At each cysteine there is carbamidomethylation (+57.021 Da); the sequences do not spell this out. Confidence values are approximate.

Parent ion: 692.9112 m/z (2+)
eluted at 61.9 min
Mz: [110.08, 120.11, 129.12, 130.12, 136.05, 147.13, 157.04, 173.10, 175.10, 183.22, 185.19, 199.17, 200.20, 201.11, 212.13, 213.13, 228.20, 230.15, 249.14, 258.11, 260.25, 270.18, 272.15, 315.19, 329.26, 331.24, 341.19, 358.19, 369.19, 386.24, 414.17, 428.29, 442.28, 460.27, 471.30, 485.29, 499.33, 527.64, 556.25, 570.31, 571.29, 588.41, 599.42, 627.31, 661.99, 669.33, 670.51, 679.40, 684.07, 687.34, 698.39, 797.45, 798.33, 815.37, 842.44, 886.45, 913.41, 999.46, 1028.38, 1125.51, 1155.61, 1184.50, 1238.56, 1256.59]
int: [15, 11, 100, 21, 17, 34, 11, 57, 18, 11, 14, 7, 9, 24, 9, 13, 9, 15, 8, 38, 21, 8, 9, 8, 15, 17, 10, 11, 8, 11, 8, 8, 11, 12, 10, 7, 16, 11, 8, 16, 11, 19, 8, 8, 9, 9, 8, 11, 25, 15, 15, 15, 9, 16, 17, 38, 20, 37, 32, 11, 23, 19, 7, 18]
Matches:
#1 KTGVLAQVQEALK (99%)
PTMs: none | Theoretical neutral mass: 1383.8086 Da | Mass error: -0.5 ppm | Intensity explained: 53% | Bonds covered: 11 of 12 | Order taken from the database: G3-V4
Matched peaks: 129.12: y(1)-H2O | 147.13: y(1) | 212.13: b(2)-H2O | 213.13: b(2)-NH3 | 230.15: b(2) | 260.25: y(2) | 270.18: b(3)-NH3 | 331.24: y(3) | 358.19: a(4) | 369.19: b(4)-NH3 | 386.24: b(4) | 442.28: y(4)-H2O | 460.27: y(4) | 471.30: a(5) | 499.33: b(5) | 570.31: b(6) | 588.41: y(5) | 669.33: y(6)-H2O | 684.07: prec-H2O^2 | 687.34: y(6) | 698.39: b(7) | 797.45: b(8) | 798.33: b(8)+i | 815.37: y(7) | 886.45: y(8) | 999.46: y(9) | 1125.51: b(11) | 1155.61: y(11) | 1256.59: y(12)

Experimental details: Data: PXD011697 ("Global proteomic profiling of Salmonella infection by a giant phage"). Species: Salmonella phage SPN3US. Sample details: material: cells; medium: M9CA medium with glucose. The proteins underwent trypsin digestion. Instrument used: Orbitrap Fusion Lumos. Fragment masses are of low resolution, good to about 0.5 m/z.